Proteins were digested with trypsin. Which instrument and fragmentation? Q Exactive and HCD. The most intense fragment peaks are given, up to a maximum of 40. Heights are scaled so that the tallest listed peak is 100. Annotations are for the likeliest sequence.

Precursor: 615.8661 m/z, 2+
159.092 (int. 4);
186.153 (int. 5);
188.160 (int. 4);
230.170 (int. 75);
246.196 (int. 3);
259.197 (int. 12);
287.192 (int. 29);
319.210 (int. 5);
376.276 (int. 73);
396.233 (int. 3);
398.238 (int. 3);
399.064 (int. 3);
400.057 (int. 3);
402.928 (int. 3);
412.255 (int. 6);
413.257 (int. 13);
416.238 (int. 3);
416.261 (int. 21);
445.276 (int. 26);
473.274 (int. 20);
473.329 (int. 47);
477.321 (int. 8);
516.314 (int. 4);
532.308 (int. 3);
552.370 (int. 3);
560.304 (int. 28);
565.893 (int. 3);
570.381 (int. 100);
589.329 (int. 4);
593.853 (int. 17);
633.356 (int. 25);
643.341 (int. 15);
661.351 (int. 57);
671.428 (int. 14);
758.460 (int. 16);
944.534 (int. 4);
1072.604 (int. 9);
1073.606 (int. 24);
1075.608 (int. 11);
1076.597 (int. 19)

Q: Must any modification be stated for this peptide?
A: Yes, it is modified: a TMT 6/10/11-plex tag on the N-terminus and a TMT 6/10/11-plex tag on K7.

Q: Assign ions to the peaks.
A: y1 (376.276), y2 (473.329), y3 (570.381), y4 (671.428), y5 (758.460), y6 (944.534), b1 (287.192), b2 (473.274), b3 (560.304), b4 (661.351), y3-H2O (552.370), b4-H2O (643.341), a1 (259.197), a2 (445.276), a3 (532.308), a4 (633.356), Imm-W (159.092), whole tag (230.170)

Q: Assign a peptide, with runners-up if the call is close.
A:
- [TMT6plex]-GWSTPPK[TMT6plex]: 0.99

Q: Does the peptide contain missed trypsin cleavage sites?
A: No site was missed.

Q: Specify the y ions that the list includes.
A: y1, y2, y3, y4, y5 and y6.

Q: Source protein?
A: Complement factor H-related protein 1 (CFHR1, Q03591), residues 133 to 139 (other genes whose proteins hold it: 1).

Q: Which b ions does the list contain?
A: b1, b2, b3 and b4.